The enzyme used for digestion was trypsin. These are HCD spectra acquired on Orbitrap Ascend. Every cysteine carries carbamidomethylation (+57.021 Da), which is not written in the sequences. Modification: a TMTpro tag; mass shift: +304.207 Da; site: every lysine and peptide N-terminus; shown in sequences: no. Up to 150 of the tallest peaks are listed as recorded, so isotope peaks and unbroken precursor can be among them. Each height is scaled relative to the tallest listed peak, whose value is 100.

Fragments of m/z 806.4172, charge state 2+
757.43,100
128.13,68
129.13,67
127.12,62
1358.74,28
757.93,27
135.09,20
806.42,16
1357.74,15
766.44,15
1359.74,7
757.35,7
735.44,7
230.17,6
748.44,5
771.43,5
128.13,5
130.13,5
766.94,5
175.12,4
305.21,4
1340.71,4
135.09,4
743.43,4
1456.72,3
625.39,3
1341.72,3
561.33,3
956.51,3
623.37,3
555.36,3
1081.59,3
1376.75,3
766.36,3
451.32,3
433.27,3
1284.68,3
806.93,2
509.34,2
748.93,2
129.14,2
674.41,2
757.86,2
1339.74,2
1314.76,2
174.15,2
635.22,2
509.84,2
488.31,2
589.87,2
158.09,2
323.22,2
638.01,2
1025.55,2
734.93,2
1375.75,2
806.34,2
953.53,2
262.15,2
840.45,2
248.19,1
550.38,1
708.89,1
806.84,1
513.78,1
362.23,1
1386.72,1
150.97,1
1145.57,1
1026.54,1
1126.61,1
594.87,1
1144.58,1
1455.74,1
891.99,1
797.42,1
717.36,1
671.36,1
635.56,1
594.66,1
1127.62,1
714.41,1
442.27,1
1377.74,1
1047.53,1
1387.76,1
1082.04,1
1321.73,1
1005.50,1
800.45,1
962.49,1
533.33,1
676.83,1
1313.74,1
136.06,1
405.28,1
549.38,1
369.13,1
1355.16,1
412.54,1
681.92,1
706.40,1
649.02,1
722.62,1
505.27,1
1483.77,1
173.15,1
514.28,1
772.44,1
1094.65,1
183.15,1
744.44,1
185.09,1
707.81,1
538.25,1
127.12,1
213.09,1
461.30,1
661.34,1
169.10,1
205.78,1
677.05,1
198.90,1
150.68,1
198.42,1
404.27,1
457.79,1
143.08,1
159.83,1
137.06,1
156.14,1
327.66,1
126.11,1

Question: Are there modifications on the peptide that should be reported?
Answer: The answer is yes: phosphorylation on S4.

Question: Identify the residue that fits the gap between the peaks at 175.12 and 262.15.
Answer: Here the gap is 87.03, a match for serine (S) with its residue mass of 87.03.

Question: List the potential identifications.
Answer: QQIS[+79.9663]GPELLSR - confident, 99%

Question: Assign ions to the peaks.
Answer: 757.43 (parent-98^2) | 128.13 (reporter ion) | 129.13 (reporter ion) | 127.12 (reporter ion) | 757.93 (parent-98^2 isotope) | 806.42 (parent^2) | 771.43 (y7) | 128.13 (reporter ion) | 130.13 (reporter ion) | 175.12 (y1) | 305.21 (whole tag) | 743.43 (b4-98) | 561.33 (b2) | 1081.59 (y10-98) | 433.27 (b1) | 806.93 (parent^2 isotope) | 129.14 (reporter ion) | 674.41 (b3) | 1339.74 (b10-98) | 488.31 (y4) | 158.09 (y1-17) | 953.53 (y9-98) | 262.15 (y2) | 840.45 (y8-98) | 797.42 (parent-18^2) | 714.41 (y6) | 800.45 (b5-98) | 533.33 (a2) | 405.28 (a1) | 772.44 (y7 isotope) | 127.12 (reporter ion)

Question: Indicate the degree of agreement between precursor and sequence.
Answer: Against the calculated m/z of 806.4250, the error is -9.6 ppm.

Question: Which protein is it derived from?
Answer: E3 ubiquitin-protein ligase RLIM (RLIM, Q9NVW2, Homo sapiens), residues 273 to 283.

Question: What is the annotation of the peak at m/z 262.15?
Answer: At m/z 262.15: y2, corresponding to the last 2 residues (SR), charge 1+.

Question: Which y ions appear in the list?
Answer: y1, y2, y4, y6 and y7.